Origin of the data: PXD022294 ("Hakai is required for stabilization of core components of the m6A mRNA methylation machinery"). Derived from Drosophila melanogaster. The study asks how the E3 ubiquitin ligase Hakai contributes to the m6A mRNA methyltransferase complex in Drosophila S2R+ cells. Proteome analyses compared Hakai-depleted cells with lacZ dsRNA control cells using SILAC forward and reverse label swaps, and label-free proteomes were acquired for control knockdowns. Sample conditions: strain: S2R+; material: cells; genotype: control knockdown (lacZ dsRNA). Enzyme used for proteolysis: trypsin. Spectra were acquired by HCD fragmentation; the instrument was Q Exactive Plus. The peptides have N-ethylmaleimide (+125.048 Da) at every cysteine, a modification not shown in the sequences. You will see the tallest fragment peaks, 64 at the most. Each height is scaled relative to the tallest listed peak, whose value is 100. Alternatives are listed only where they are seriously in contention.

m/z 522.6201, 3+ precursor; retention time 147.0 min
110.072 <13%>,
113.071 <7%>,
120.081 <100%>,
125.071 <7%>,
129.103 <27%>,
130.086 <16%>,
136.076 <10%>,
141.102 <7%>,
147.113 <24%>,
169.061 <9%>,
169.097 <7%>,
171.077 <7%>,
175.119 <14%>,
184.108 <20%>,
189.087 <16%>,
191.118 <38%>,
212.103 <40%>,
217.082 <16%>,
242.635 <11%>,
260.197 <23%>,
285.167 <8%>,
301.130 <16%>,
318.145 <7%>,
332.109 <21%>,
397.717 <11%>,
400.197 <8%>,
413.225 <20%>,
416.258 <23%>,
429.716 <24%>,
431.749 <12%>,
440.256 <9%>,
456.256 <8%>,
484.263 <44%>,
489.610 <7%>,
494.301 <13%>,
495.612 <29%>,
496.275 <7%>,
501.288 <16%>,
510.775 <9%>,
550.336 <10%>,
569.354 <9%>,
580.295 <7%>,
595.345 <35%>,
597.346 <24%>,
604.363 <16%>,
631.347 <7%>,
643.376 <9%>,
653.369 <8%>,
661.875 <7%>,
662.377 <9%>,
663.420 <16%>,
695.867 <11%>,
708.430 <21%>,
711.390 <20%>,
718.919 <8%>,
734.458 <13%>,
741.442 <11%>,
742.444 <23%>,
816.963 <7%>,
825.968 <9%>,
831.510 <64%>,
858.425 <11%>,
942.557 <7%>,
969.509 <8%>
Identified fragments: 147.113 (y1 +K); 260.197 (y2 +L); 494.301 (y4 +SF); 595.345 (y5 +T); 708.430 (y6 +L); 969.509 (y8 +NM(+15.99)); 285.167 (b2 +RQ); 413.225 (b3 +Q); 484.263 (b4 +A); 242.635 (b4++); 597.346 (b5 +L); 711.390 (b6 +N); 858.425 (b7 +M(+15.99)); 429.716 (b7++); 580.295 (b10++ +LTS); 129.103 (y1-H2O); 130.086 (y1-NH3); 569.354 (a5); 501.288 (p-CH4SO+++); 120.081 (imm F)
Assignment: RQQALNM(+15.99)LTSFLK [99%]
Chemical formula: C68H116N20O20S
Explained intensity: 43%
Backbone bonds with an ion: 11 of 12
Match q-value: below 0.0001